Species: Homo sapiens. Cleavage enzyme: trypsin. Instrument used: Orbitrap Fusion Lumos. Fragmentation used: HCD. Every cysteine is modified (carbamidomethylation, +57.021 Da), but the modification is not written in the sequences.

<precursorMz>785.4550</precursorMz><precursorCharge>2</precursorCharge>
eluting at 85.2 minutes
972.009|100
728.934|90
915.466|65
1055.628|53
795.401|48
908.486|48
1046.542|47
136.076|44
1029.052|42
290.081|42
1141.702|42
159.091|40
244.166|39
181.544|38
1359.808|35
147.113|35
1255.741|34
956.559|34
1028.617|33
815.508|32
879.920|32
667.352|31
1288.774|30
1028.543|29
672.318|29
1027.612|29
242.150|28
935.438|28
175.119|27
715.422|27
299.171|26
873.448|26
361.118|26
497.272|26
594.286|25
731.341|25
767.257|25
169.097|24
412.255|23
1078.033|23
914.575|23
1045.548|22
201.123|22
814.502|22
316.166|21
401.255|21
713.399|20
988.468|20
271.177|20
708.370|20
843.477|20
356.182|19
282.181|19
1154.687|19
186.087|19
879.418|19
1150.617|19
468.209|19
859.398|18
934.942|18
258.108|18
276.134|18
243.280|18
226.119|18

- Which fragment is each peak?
  147.113 y(1), 226.119 b(3)-H2O, 244.166 y(2), 497.272 b(6)-H2O, 715.422 y(7), 843.477 y(8), 956.559 y(9), 1055.628 y(10), 1154.687 y(11), 1255.741 y(12)

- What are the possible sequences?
  1. ATAATVVLQAMGLVPK (confidence 0.99)

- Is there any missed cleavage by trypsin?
  None.